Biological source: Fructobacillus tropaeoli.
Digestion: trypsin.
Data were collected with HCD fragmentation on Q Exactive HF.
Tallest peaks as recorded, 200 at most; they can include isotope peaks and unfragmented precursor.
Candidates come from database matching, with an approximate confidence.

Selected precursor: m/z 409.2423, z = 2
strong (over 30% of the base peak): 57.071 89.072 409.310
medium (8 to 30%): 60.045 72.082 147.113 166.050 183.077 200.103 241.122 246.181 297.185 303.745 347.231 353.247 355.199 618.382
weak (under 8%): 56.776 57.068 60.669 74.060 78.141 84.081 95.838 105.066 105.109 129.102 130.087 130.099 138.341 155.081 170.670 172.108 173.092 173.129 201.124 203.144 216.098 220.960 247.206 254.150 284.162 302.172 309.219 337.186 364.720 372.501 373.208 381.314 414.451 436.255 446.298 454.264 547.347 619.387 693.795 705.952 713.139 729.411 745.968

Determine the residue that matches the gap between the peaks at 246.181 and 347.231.
Subtraction gives 101.050, which matches the residue mass of threonine (T) (101.048).

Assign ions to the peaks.
* 147.11 = y1 +K
* 246.18 = y2 +V
* 347.23 = y3 +T
* 446.30 = y4 +V
* 547.35 = y5 +T
* 618.38 = y6 +A
* 200.10 = b2 +AQ
* 129.10 = y1-H2O
* 130.09 = y1-NH3
* 729.41 = y7-NH3
* 364.72 = y7-H2O^2
* 183.08 = b2-NH3
* 172.11 = a2
* 284.16 = internal-TVT-H2O
* 302.17 = internal-TVT
* 373.21 = internal-ATVT
* 72.08 = Imm-V
* 74.06 = Imm-T
* 84.08 = Imm-K-NH3
* 619.39 = y6 iso1

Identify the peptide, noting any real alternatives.
AQATVTVK (0.99)